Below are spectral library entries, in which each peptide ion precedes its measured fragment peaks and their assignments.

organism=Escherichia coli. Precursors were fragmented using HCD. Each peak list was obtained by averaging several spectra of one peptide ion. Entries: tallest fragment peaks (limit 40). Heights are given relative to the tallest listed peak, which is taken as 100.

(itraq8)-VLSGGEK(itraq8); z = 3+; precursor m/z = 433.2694
102.055 : 27 Imm-E
110.072 : 12
129.102 : 9
139.087 : 16
141.093 : 14
141.102 : 26
143.100 : 24
145.061 : 13
145.100 : 28
145.110 : 21
147.109 : 26
149.117 : 20
153.109 : 40
157.098 : 10
158.082 : 11
159.077 : 13
160.089 : 10
162.095 : 11
163.098 : 29
163.111 : 14
165.118 : 14
166.102 : 49
169.098 : 10
175.119 : 9
187.072 : 13
201.184 : 48
202.083 : 10 internal SGG
203.184 : 15
205.191 : 17
219.194 : 41
221.195 : 10
223.201 : 10
304.228 : 16
305.211 : 44 cleaved tag
376.286 : 13 a1
404.279 : 100 b1
406.258 : 21
440.279 : 12
451.316 : 66 y1
517.362 : 17 b2
Confidence in the match: 99%

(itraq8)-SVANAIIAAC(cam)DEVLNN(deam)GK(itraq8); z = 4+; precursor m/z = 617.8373
102.056 : 19 Imm-E
133.044 : 26 Imm-C(cam)
136.076 : 15
143.101 : 11
145.101 : 17
147.109 : 12
163.099 : 12
166.102 : 38
185.057 : 11
185.129 : 16 internal AI
186.088 : 17 internal AN
201.184 : 38
219.194 : 42
223.202 : 10
232.076 : 12 internal AC(cam)
245.078 : 15 internal DE
259.094 : 29
261.100 : 13
276.066 : 28 internal C(cam)D
305.211 : 22 cleaved tag
338.700 : 13
347.103 : 14 internal AC(cam)D
374.219 : 62
392.243 : 21 b1
405.109 : 30 internal C(cam)DE
430.761 : 18
451.317 : 53 y1
487.304 : 15
491.313 : 30 b2
508.340 : 67 y2
562.350 : 32 b3
623.368 : 41 y3
676.394 : 67 b4
719.430 : 11 a5
720.380 : 12 y4-17
737.411 : 38 y4
747.431 : 100 b5
850.494 : 24 y5
860.516 : 56 b6
973.596 : 12 b7
Confidence in the match: 99%